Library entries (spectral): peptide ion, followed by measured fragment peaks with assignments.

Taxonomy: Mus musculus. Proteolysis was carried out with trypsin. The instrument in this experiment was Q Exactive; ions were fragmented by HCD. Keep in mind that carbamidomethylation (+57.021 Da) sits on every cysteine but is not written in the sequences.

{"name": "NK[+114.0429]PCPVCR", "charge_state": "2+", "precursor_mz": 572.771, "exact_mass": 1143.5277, "mz": [84.0812, 110.0716, 112.0871, 115.0506, 129.1022, 175.1186, 196.1085, 243.1451, 253.1277, 258.0898, 271.1400, 300.1659, 301.1284, 312.1666, 340.1605, 357.1885, 394.6795, 514.2426, 515.7499, 520.7410, 531.2700, 540.6894, 557.3032, 589.3031, 691.2988, 697.3338, 731.2256, 788.3532], "intensity": [58, 5, 1, 1, 3, 3, 1, 4, 6, 2, 12, 2, 2, 2, 5, 23, 6, 2, 6, 6, 12, 2, 2, 2, 5, 2, 4, 100], "ion": ["", "", "R-NH3 immonium", "", "", "y1+", "", "", "", "int. PC", "", "", "", "", "b2-NH3+", "b2+", "y6++", "y4-NH3+", "y7++", "", "y4+", "", "", "", "y5+", "", "", "y6+"]}
Confidence: 99%

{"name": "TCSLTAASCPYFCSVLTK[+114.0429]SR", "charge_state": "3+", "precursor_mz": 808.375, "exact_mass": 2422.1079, "mz": [171.0760, 173.1281, 175.1183, 183.1486, 201.1232, 227.0486, 233.1279, 234.0890, 240.0972, 248.0696, 258.1084, 261.1243, 262.0850, 262.1486, 301.0958, 308.1059, 331.1055, 343.1420, 349.1167, 355.1983, 387.6737, 398.2391, 408.1905, 421.1544, 444.1895, 444.2454, 462.2022, 504.2859, 513.2681, 532.7744, 540.2239, 545.2311, 568.2194, 598.2622, 605.3378, 606.3232, 616.2726, 634.2806, 687.3129, 705.3253, 718.4190, 736.3693, 776.3691, 787.7465, 816.3878, 817.5029, 818.4921, 848.3903, 895.4191, 904.5215, 916.3650, 928.4729, 934.3599, 952.3870, 1046.5260, 1048.5054, 1064.5504, 1066.5436, 1211.6215, 1374.6798, 1471.7301, 1631.7632, 1718.7864, 1720.8190], "intensity": [6, 5, 10, 4, 5, 13, 37, 12, 11, 11, 21, 18, 47, 19, 5, 5, 22, 4, 28, 10, 4, 4, 13, 5, 14, 4, 5, 22, 4, 4, 4, 4, 10, 4, 63, 12, 10, 5, 10, 10, 85, 44, 16, 4, 13, 20, 5, 6, 4, 67, 4, 4, 6, 5, 4, 13, 100, 13, 60, 16, 94, 10, 5, 5], "ion": ["", "int. SL-CO", "y1+", "", "int. SL", "", "int. PY-CO", "a2+", "", "int. CS", "", "int. PY", "b2+", "y2+", "", "int. FC", "b3-H2O+", "", "b3+", "", "", "", "int. PYF", "int. CPY", "b4-H2O+", "y7-NH3++", "b4+", "y3+", "", "y8++", "", "b5-H2O+", "int. CPYF", "", "y4+", "y9++", "b6-H2O+", "b6+", "b7-H2O+", "b7+", "y5+", "y11++", "", "", "y12++", "y6+", "", "", "y14++", "y7+", "", "", "b9-H2O+", "b9+", "y8-H2O+", "", "y8+", "", "y9+", "y10+", "y11+", "y12+", "y13+", ""]}
Confidence: 99%

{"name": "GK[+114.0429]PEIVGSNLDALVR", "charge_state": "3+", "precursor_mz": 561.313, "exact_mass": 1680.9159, "mz": [120.0807, 129.1019, 133.0860, 136.0752, 138.0547, 175.1186, 177.1115, 185.1651, 187.1438, 199.1076, 200.1398, 201.1227, 202.0826, 219.0799, 227.1024, 243.1447, 244.1285, 271.1399, 272.1731, 274.1865, 283.1401, 300.1671, 340.1882, 368.2280, 387.2713, 406.8832, 413.2485, 425.8931, 439.2543, 458.3079, 491.2549, 498.2099, 526.2593, 558.2977, 573.3347, 581.3115, 583.3135, 610.3181, 622.3168, 639.3448, 669.3303, 683.3718, 686.4161, 691.3852, 697.3535, 731.7859, 738.4106, 767.4270, 795.4307, 800.4611, 804.4736, 821.4603, 870.4710, 882.4670, 887.4929, 903.5367, 909.4666, 926.5004, 927.4917, 944.5126, 996.5089, 1043.5802, 1145.0868, 1156.6643], "intensity": [21, 21, 22, 12, 3, 33, 4, 4, 3, 11, 6, 4, 6, 4, 42, 4, 4, 27, 6, 10, 5, 32, 32, 5, 15, 44, 4, 10, 16, 54, 3, 9, 15, 3, 100, 6, 4, 4, 11, 48, 4, 4, 29, 4, 4, 4, 15, 4, 4, 24, 4, 5, 4, 5, 15, 9, 3, 11, 24, 59, 6, 12, 4, 6], "ion": ["", "", "", "", "", "y1+", "", "", "", "int. PE-CO", "", "", "int. SN", "", "int. PE", "", "int. VGS", "", "a2+", "y2+", "b2-NH3+", "b2+", "int. PEI", "", "y3+", "", "", "", "int. PEIV", "y4+", "", "", "b4+", "", "y5+", "", "", "", "b5-NH3+", "b5+", "", "y13-NH3++", "y6+", "", "", "", "b6+", "", "b7+", "y7+", "", "", "y8-NH3+", "b8+", "y8+", "", "", "y9-H2O+", "y9-NH3+", "y9+", "b9+", "y10+", "", "y11+"]}
Confidence: 99%

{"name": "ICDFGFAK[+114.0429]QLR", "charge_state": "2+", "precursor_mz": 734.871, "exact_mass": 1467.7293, "mz": [110.0716, 120.0675, 120.0808, 129.1020, 130.0652, 131.1176, 131.1268, 133.0427, 136.0756, 141.1022, 147.1130, 157.0958, 157.1336, 175.1188, 185.0556, 230.0582, 246.1270, 257.0945, 258.1414, 274.1213, 276.0647, 288.2032, 298.1402, 320.1244, 378.2117, 389.1477, 395.1353, 416.2605, 423.1322, 438.7543, 467.1942, 480.1530, 491.1897, 508.2188, 536.2138, 540.8010, 599.2269, 621.3094, 621.8100, 625.2972, 627.2231, 649.8150, 658.3981, 669.3195, 678.3299, 725.8685, 729.4357, 731.2525, 876.5035, 899.4199, 933.5256, 1080.5939, 1177.6304, 1178.6011, 1195.6205, 1355.6602, 1356.6289], "intensity": [11, 2, 19, 20, 3, 44, 2, 14, 11, 3, 4, 2, 7, 28, 6, 4, 21, 18, 2, 40, 44, 15, 13, 3, 3, 52, 3, 24, 10, 2, 3, 9, 3, 12, 2, 8, 4, 3, 3, 3, 4, 3, 30, 7, 31, 3, 57, 3, 32, 10, 98, 61, 3, 4, 100, 19, 11], "ion": ["", "", "F immonium", "", "", "", "", "C(cam) immonium", "", "", "", "", "", "y1+", "", "", "a2+", "", "", "b2+", "int. CD", "y2+", "", "int. DFG", "", "b3+", "", "y3+", "int. CDF", "y6++", "int. DFGF", "int. CDFG", "", "a4+", "b4+", "y8++", "", "", "", "", "", "", "y4+", "y10-H2O++", "y10++", "parent-H2O++", "y5+", "", "y6+", "", "y7+", "y8+", "", "y9-NH3+", "y9+", "y10+", ""]}
Confidence: 99%

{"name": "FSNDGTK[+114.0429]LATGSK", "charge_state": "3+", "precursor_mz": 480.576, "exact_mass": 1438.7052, "mz": [102.0552, 104.0530, 110.0715, 115.0504, 120.0809, 129.1023, 130.0860, 136.0758, 141.1022, 147.1127, 162.0914, 175.1189, 189.0870, 202.0820, 207.1129, 215.1385, 230.0780, 234.1448, 235.1070, 243.1358, 261.1551, 270.1242, 291.1660, 317.1092, 356.1635, 359.7050, 361.1168, 389.2148, 392.2140, 409.7388, 416.2619, 417.2588, 423.7633, 443.2548, 445.2402, 452.7478, 460.2663, 461.5720, 463.2513, 469.2602, 471.4539, 471.6570, 471.7529, 474.5856, 516.3259, 546.2885, 576.3349, 578.0517, 587.3609, 589.8047, 599.2964, 603.3162, 610.3175, 615.8216, 618.3112, 637.8196, 638.3192, 646.3694, 646.8222, 663.3354, 718.4005, 818.4753, 919.5239, 976.5432], "intensity": [5, 5, 8, 8, 100, 26, 6, 3, 10, 13, 3, 7, 3, 5, 15, 8, 4, 6, 8, 3, 6, 3, 11, 3, 3, 3, 4, 3, 17, 3, 5, 9, 4, 3, 3, 5, 3, 5, 25, 10, 9, 5, 17, 4, 6, 6, 21, 3, 8, 6, 3, 3, 4, 3, 4, 3, 4, 4, 4, 3, 8, 4, 3, 5], "ion": ["", "", "", "", "F immonium", "y1-H2O+", "y1-NH3+", "", "", "y1+", "", "", "", "int. SN", "a2+", "", "int. ND", "y2+", "b2+", "", "", "", "y3+", "int. SND", "", "", "", "", "y4+", "y7++", "", "", "", "", "y5-H2O+", "", "y8++", "", "y5+", "", "", "", "", "", "", "y10++", "y6+", "", "", "", "", "", "", "", "", "y12-H2O++", "", "", "y12++", "", "", "y7+", "y8+", "y9+"]}
Confidence: 99%